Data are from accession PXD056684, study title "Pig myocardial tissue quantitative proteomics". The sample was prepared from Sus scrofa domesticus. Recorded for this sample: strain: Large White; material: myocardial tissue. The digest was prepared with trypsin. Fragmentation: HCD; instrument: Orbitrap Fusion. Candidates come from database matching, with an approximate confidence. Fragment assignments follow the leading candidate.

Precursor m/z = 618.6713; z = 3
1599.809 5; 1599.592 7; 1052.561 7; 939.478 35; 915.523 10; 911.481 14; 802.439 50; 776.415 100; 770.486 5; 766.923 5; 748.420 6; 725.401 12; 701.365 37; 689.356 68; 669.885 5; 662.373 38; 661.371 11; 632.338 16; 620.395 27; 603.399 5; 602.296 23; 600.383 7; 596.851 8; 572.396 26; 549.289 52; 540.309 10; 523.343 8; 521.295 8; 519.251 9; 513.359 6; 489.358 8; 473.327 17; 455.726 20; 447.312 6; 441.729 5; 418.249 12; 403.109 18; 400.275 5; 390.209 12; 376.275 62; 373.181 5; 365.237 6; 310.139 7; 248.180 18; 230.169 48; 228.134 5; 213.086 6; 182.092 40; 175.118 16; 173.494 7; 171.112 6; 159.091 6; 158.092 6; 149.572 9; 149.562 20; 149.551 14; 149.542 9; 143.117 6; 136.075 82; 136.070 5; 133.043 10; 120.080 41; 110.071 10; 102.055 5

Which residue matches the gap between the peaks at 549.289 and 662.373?
The gap comes to 113.084. The residue that fits is leucine or isoleucine (L/I), residue mass 113.084.

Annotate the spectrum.
- 175.118: y1 +R
- 390.209: y3 +NT
- 519.251: y4 +E
- 632.338: y5 +L
- 689.356: y6 +G
- 802.439: y7 +L
- 915.523: y8 +L
- 418.249: b2 +[TMT6plex]-ST
- 549.289: b3 +M
- 662.373: b4 +I
- 776.415: b5 +N
- 939.478: b6 +Y
- 1052.561: b7 +L
- 158.092: y1-17
- 373.181: y3-17
- 521.295: a3
- 748.420: a5
- 911.481: a6
- 143.117: int LG-28
- 171.112: int LG
- 228.134: int IN
- 102.055: immonium E
- 136.075: immonium Y
- 230.169: tag ion

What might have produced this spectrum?
1) [TMT6plex]-STMINYLLGLENTR	99%

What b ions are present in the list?
b2, b3, b4, b5, b6 and b7.

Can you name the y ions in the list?
y1, y3, y4, y5, y6, y7 and y8.

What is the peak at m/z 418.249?
mz=418.249; ion=b2; description=the first 2 residues (ST), charge 1+

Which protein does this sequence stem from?
Sarcalumenin (SRL, F1RK48), residues 438 to 451.